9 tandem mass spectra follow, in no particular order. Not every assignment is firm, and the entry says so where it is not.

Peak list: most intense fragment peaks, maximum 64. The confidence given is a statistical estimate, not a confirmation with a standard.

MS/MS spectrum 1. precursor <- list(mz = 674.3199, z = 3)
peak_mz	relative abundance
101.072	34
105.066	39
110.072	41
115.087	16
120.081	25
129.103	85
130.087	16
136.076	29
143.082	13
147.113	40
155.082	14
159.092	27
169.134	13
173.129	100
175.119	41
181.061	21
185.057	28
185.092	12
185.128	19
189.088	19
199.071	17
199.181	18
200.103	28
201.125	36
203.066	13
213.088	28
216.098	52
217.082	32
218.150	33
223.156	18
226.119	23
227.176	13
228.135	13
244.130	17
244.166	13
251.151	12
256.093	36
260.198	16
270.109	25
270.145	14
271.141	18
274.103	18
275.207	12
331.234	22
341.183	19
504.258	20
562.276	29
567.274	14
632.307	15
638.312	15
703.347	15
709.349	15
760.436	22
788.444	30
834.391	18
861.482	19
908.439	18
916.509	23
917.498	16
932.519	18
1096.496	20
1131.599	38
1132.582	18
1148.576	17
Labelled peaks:
* 101.072 = immonium Q
* 129.103 = y1-H2O
* 130.087 = y1-NH3
* 136.076 = immonium Y
* 147.113 = y1
* 185.057 = b2-H2O
* 201.125 = y2-NH3
* 203.066 = b2
* 218.150 = y2
* 256.093 = b3-H2O
* 274.103 = b3
* 567.274 = y5
* 638.312 = y6
* 709.349 = y7
* 908.439 = y9
Shortlist:
  DSAAGAPDGVAAQAQAAYADAK at M+2: 90%

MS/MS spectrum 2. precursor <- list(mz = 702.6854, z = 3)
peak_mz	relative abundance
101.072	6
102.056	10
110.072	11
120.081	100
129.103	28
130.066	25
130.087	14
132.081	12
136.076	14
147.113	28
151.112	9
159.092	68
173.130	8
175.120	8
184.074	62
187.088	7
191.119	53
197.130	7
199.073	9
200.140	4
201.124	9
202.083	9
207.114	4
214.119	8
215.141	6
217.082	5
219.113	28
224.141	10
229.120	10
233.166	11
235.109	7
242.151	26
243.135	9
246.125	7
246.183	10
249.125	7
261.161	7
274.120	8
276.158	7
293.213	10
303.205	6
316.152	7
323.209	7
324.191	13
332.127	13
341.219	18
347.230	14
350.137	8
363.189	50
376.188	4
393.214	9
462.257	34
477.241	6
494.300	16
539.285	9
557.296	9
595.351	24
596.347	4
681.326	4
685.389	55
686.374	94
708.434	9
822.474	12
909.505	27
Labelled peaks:
* 102.056 = immonium E
* 120.081 = immonium F
* 129.103 = y1-H2O
* 130.087 = y1-NH3
* 147.113 = y1
* 159.092 = immonium W
* 191.119 = a2
* 219.113 = b2
* 246.183 = y2
* 316.152 = int. LDS
* 332.127 = int. DSF-H2O
* 347.230 = y3
* 350.137 = int. DSF
* 376.188 = int. FLD
* 494.300 = y4
* 539.285 = y9-H2O^2
* 595.351 = y5
* 681.326 = b6
* 708.434 = y6
* 822.474 = y7
* 909.505 = y8
Shortlist:
  AFLDSFIESWSNLTFTVK at M+1: 99%

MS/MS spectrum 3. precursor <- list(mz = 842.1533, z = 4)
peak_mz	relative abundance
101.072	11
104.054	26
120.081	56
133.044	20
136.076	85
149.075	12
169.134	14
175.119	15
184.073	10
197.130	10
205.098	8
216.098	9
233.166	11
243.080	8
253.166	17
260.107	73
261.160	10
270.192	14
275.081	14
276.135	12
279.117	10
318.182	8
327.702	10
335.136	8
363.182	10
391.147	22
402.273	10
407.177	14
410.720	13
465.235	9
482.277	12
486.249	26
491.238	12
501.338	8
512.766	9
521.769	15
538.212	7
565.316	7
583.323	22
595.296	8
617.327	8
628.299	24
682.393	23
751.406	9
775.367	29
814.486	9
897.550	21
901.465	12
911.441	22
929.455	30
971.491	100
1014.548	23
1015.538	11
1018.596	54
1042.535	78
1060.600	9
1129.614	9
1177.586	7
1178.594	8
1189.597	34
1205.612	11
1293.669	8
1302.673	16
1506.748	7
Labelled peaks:
* 101.072 = immonium Q
* 104.054 = immonium M
* 120.081 = immonium F
* 133.044 = immonium C(cam)
* 136.076 = immonium Y
* 169.134 = int. PV-CO
* 175.119 = y1
* 197.130 = int. PV
* 205.098 = int. GF
* 216.098 = int. SQ
* 233.166 = int. FL-CO
* 253.166 = b2-NH3
* 260.107 = int. VC(+57.02)
* 261.160 = int. FL
* 270.192 = b2
* 275.081 = int. C(+57.02)N
* 318.182 = int. GFL
* 335.136 = int. NYG
* 363.182 = y3
* 465.235 = b8^2
* 482.277 = b4
* 486.249 = y8^2
* 491.238 = y4
* 512.766 = b9-H2O^2
* 521.769 = b9^2
* 565.316 = b5-H2O
* 583.323 = b5
* 595.296 = y10^2
* 628.299 = y5
* 682.393 = b6
* 775.367 = y6
* 911.441 = b8-H2O
* 929.455 = b8
* 971.491 = y8
* 1014.548 = a9
* 1042.535 = b9
* 1189.597 = y10
* 1205.612 = b10
* 1302.673 = y11
* 1506.748 = y13
Shortlist:
  IRPDTVC(+57.02)SLYSQC(+57.02)NYGFLFAPVFHQGMR at M+2: 90%
  IRPDTVC(+57.02)SLYSQC(+57.02)N(+0.98)YGFLFAPVFHQGMR at M+1: 5%
The 1 Da shift has two readings: isotope or deamidation.

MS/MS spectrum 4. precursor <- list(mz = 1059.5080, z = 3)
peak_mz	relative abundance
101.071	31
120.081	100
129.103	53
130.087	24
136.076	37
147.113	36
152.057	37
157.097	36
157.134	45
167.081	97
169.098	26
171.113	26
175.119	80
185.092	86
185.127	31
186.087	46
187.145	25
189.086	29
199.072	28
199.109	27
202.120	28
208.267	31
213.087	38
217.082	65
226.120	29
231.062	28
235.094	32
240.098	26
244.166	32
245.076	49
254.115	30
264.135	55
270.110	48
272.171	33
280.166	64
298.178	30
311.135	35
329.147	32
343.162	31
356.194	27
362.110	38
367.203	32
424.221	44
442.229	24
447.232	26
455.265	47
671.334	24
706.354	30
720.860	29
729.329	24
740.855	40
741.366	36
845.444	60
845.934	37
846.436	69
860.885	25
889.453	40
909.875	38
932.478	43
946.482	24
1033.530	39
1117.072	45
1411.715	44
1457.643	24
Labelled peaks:
* 101.071 = immonium Q
* 175.119 = y1
* 280.166 = int. PSL-H2O
* 298.178 = int. PSL
* 311.135 = b4-H2O
* 329.147 = b4
* 343.162 = int. PSSA
* 424.221 = b5-H2O
* 442.229 = b5
* 447.232 = y4
* 706.354 = y14^2
* 740.855 = y15-H3PO4^2
* 845.444 = y8
* 845.934 = y17-H3PO4^2
* 846.436 = y17-H3PO4^2 M+1
* 889.453 = y18-H3PO4^2
* 932.478 = y9
* 1033.530 = y10
* 1117.072 = y23-H3PO4^2
* 1411.715 = y14
Shortlist:
  GSPSLSTSQPSSAISPLS(+79.97)PSGHTSPSTLSANR at M+1: 85%

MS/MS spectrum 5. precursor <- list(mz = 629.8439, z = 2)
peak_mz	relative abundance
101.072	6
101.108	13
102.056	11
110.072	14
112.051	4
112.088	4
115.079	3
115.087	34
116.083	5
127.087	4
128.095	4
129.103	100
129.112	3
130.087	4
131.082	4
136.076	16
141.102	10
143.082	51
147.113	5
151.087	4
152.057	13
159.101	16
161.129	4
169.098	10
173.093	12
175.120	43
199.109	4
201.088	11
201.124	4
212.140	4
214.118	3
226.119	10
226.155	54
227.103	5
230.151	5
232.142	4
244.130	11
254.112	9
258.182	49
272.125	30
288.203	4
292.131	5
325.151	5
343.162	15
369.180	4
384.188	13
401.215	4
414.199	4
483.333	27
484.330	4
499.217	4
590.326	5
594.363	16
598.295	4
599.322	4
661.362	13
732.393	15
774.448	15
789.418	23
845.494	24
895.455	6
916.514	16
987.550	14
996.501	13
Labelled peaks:
* 101.072 = immonium Q
* 101.108 = immonium K
* 102.056 = immonium E
* 115.087 = a2
* 129.103 = y1-H2O
* 130.087 = y1-NH3
* 136.076 = immonium Y
* 143.082 = b2
* 147.113 = y1
* 214.118 = int. AAA
* 226.155 = y2-H2O
* 244.130 = a3
* 254.112 = b3-H2O
* 272.125 = b3
* 325.151 = b4-H2O
* 343.162 = b4
* 414.199 = b5
* 483.333 = y4
* 594.363 = y5-NH3
* 774.448 = y6
* 845.494 = y7
* 916.514 = y8
* 987.550 = y9
Shortlist:
  AAEAAAYQPK(+14.02)PK: 50%

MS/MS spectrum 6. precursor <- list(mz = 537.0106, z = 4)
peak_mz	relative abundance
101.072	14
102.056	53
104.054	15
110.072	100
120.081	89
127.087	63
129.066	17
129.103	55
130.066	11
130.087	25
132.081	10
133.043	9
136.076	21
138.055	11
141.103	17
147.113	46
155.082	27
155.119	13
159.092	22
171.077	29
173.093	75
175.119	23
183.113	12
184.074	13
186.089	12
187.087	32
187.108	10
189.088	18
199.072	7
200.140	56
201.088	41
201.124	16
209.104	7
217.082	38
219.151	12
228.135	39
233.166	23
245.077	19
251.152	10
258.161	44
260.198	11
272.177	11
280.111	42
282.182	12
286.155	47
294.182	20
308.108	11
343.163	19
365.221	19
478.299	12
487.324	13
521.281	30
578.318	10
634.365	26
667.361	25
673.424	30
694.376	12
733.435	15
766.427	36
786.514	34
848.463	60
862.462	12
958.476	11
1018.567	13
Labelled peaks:
* 102.056 = immonium E
* 110.072 = immonium H
* 120.081 = immonium F
* 129.103 = y1-H2O
* 130.087 = y1-NH3
* 147.113 = y1
* 173.093 = a2
* 183.113 = y3^2
* 201.088 = b2
* 294.182 = y2
* 365.221 = y3
* 478.299 = y4
* 578.318 = y9^2
* 1018.567 = y8
Shortlist:
  AETDETNGTAHFLE(+14.02)HLAFK: 35%

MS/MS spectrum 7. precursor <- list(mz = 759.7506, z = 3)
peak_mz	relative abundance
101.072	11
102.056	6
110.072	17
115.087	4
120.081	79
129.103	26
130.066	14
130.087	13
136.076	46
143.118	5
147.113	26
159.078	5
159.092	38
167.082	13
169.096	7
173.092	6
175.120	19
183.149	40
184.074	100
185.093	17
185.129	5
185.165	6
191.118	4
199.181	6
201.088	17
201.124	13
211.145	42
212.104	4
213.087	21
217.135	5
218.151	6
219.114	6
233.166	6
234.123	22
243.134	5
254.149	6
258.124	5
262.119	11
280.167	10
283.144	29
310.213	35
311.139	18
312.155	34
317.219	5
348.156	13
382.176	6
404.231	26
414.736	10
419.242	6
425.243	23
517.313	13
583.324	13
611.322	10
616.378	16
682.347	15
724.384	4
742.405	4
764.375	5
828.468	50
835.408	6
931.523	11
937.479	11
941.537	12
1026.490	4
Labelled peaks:
* 102.056 = immonium E
* 120.081 = immonium F
* 129.103 = y1-H2O
* 130.087 = y1-NH3
* 136.076 = immonium Y
* 147.113 = y1
* 159.092 = immonium W
* 201.124 = y2-NH3
* 218.151 = y2
* 283.144 = a2
* 310.213 = int. PLV
* 311.139 = b2
* 312.155 = int. PDV
* 348.156 = int. FAE
* 382.176 = b3
* 404.231 = y3
* 414.736 = y7^2
* 517.313 = y4
* 611.322 = int. PDVLW
* 616.378 = y5
* 828.468 = y7
* 941.537 = y8
* 1026.490 = b9
Shortlist:
  YFAEFAPSLPLVIPDVLWAK at M+1: 99%

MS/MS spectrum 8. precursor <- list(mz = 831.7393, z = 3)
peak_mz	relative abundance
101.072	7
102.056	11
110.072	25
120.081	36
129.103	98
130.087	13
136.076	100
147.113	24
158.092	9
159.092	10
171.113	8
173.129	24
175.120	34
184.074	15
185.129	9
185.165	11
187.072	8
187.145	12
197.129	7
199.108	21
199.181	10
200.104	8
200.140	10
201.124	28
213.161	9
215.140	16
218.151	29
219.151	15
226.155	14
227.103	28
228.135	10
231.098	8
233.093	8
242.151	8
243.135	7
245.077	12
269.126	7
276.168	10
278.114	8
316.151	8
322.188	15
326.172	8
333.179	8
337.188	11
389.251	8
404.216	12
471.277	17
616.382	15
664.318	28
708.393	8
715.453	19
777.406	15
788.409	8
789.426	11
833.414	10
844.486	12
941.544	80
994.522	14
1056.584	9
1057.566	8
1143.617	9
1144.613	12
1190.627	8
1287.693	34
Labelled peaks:
* 102.056 = immonium E
* 136.076 = immonium Y
* 158.092 = y1-NH3
* 175.120 = y1
* 187.145 = a2
* 197.129 = b2-H2O
* 215.140 = b2
* 276.168 = y2
* 316.151 = int. DIS
* 326.172 = int. LDP
* 389.251 = y3
* 471.277 = y8^2
* 616.382 = y5
* 715.453 = y6
* 844.486 = y7
* 941.544 = y8
* 1056.584 = y9
Shortlist:
  ITYEGQ(+0.98)GEEDISLDPEVNLITR at M+1: 55%
  ITYEGQGEEDISLDPEVNLITR at M+2: 35%
The 1 Da shift has two readings: isotope or deamidation.

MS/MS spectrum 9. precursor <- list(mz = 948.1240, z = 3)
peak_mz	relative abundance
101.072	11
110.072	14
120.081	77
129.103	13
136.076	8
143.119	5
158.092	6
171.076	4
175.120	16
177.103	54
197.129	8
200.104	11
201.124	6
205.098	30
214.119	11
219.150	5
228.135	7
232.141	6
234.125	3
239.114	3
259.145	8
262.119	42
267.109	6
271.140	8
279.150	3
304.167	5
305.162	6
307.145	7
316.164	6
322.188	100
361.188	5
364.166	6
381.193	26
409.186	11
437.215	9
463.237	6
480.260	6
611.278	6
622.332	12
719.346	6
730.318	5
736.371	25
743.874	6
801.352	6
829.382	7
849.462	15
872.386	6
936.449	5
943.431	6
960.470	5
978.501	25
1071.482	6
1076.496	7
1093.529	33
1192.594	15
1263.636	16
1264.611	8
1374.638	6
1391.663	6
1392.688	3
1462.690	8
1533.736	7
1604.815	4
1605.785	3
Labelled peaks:
* 110.072 = immonium H
* 120.081 = immonium F
* 158.092 = y1-NH3
* 175.120 = y1
* 177.103 = a2
* 205.098 = b2
* 214.119 = int. VN
* 228.135 = int. LN
* 234.125 = a3
* 239.114 = int. TH
* 262.119 = b3
* 267.109 = int. HE
* 304.167 = int. GFV
* 305.162 = y2-NH3
* 322.188 = y2
* 361.188 = int. FVN
* 381.193 = a4
* 409.186 = b4
* 437.215 = y3
* 622.332 = y5
* 719.346 = y6-NH3
* 736.371 = y6
* 849.462 = y7
* 936.449 = y17^2
* 978.501 = y8
* 1076.496 = y9-NH3
* 1093.529 = y9
* 1192.594 = y10
* 1263.636 = y11
* 1392.688 = y12
* 1605.785 = y15
Shortlist:
  GFGFVNFTTHEAAAQ(+0.98)AVDELNGKDFR: 70%
  GFGFVNFTTHEAAAQAVDELNGKDFR at M+1: 15%
The 1 Da shift has two readings: isotope or deamidation.

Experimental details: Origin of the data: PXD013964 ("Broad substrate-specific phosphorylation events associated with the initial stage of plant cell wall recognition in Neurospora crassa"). Organism: Neurospora crassa. Digested with trypsin. Acquisition was done on Q Exactive.